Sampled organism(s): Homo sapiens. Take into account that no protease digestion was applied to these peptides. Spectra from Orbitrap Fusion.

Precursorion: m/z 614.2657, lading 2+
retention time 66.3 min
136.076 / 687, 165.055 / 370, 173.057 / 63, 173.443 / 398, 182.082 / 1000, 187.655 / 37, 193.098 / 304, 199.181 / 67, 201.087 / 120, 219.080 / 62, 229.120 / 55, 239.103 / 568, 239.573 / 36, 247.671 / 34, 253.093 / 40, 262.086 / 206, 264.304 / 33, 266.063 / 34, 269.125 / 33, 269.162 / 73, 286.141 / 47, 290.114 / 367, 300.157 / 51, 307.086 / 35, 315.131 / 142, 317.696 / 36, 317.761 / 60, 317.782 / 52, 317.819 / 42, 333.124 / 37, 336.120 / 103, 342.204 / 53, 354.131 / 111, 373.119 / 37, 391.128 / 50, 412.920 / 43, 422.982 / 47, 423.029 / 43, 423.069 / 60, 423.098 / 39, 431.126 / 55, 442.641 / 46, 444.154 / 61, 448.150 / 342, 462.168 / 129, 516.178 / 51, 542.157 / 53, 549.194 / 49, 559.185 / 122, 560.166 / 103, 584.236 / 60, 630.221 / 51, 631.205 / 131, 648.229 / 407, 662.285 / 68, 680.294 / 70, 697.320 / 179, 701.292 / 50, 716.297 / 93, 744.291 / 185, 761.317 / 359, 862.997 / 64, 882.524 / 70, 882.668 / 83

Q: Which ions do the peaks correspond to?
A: {"182.08": "y_1+ +Y", "239.10": "y_2+ +G", "354.13": "y_3+ +D", "201.09": "b_2+ +AE", "315.13": "b_3+ +N", "462.17": "b_4+ +M[+15.9949]", "648.23": "b_6+ +AD", "761.32": "b_7+ +L", "336.12": "y_3-H2O+", "444.15": "b_4-H2O+", "516.18": "b_5-NH3+", "584.24": "b_6-CH4SO+", "630.22": "b_6-H2O+", "631.21": "b_6-NH3+", "697.32": "b_7-CH4SO+", "744.29": "b_7-NH3+", "173.06": "internal-DG", "219.08": "internal-M[+15.9949]A", "229.12": "internal-DL", "262.09": "internal-NM[+15.9949]", "286.14": "internal-IDG", "300.16": "internal-ADL", "333.12": "internal-NM[+15.9949]A", "342.20": "internal-DLI", "373.12": "internal-ENM[+15.9949]-H2O", "391.13": "internal-ENM[+15.9949]", "448.15": "internal-NM[+15.9949]AD", "136.08": "imm Y"}

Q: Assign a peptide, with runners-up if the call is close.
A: AENM[+15.9949]ADLIDGY (0.99)

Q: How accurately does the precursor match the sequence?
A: Calc. m/z 614.2635, error +3.5 ppm.

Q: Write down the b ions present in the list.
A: b2, b3, b4, b6 and b7.